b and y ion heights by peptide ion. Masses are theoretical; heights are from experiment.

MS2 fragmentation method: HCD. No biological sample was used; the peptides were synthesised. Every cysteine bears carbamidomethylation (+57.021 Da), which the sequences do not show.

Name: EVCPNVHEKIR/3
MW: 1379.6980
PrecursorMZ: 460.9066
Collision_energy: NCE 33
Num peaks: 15
175.119 12 y1
229.118 3 b2
273.174 3 y4++
288.203 4 y2
341.703 13 y5++
391.238 8 y6++
416.298 10 y3
448.259 17 y7++
496.785 100 y8++
545.341 18 y4
576.801 27 y9++
682.399 37 y5
781.468 14 y6
895.511 11 y7
992.564 2 y8

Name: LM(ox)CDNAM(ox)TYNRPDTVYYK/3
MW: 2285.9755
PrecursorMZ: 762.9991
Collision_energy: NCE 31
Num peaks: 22
147.113 65 y1
261.127 65 b2
310.176 100 y2
421.157 7 b3
473.239 58 y3
536.184 6 b4
572.308 6 y4
578.293 4 y9++
659.825 16 y10++
673.356 29 y5
710.349 25 y11++
783.867 23 y12++
819.385 16 y13++
876.406 45 y14++
885.435 19 y7
933.920 30 y15++
1013.935 99 y16++
1041.536 7 y8
1087.453 7 y17++
1155.579 9 y9
1318.643 10 y10
1419.690 13 y11

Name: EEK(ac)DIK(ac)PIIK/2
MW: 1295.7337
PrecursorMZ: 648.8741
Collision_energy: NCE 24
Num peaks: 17
147.113 16 y1
259.092 3 b2
260.197 20 y2
373.281 2 y3
429.198 8 b3
470.334 100 y4
519.832 37 y8++
544.225 4 b4
584.353 3 y9++
640.439 59 y5
657.309 6 b5
753.523 20 y6
827.415 9 b6
868.550 54 y7
1037.551 3 b8
1038.656 11 y8
1150.635 4 b9